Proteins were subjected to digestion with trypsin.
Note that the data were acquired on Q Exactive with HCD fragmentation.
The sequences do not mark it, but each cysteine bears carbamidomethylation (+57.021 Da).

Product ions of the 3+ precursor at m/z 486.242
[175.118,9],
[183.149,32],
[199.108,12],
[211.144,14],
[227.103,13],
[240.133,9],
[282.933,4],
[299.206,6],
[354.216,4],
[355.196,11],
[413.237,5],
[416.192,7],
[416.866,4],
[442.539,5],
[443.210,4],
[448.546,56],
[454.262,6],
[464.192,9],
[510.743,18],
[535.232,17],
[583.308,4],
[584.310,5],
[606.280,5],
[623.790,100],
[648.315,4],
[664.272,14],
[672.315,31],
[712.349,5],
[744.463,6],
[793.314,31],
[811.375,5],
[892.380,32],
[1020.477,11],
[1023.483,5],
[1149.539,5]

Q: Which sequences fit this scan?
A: LPPEKVEEACER - 99%

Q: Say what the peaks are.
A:
  175.118 y1
  183.149 a2
  199.108 PE-CO internal
  211.144 b2
  227.103 PE internal
  355.196 PEK internal
  448.546 y11^3+
  464.192 y3
  510.743 y8^2+
  535.232 y4
  583.308 PEKVE internal
  623.790 y10^2+
  664.272 y5
  672.315 y11^2+
  712.349 PEKVEE internal
  793.314 y6
  892.380 y7
  1020.477 y8